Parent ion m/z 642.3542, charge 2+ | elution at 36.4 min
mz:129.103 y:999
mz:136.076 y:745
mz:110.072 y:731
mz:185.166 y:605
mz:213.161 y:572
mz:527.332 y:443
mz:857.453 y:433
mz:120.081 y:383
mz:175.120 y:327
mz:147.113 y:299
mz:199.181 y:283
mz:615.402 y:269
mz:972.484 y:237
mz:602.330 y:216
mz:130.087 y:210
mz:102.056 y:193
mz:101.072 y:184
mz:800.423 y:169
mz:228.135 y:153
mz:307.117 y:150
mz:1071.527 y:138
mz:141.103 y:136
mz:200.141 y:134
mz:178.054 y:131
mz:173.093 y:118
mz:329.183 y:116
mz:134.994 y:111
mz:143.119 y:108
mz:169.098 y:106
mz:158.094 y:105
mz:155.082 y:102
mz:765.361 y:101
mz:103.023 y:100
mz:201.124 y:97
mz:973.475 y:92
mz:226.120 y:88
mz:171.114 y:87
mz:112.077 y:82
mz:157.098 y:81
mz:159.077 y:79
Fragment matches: nothing assigned
Ranked matches: unknown
Precursor neutral mass: 1282.694 Da

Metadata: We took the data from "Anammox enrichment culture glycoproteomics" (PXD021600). Organisms in this study: Candidatus Kuenenia stuttgartensis and Candidatus Brocadia sapporoensis. Sample conditions: material: enrichment culture biomass. The digest was prepared with trypsin. Recorded with HCD fragmentation (instrument: Q Exactive).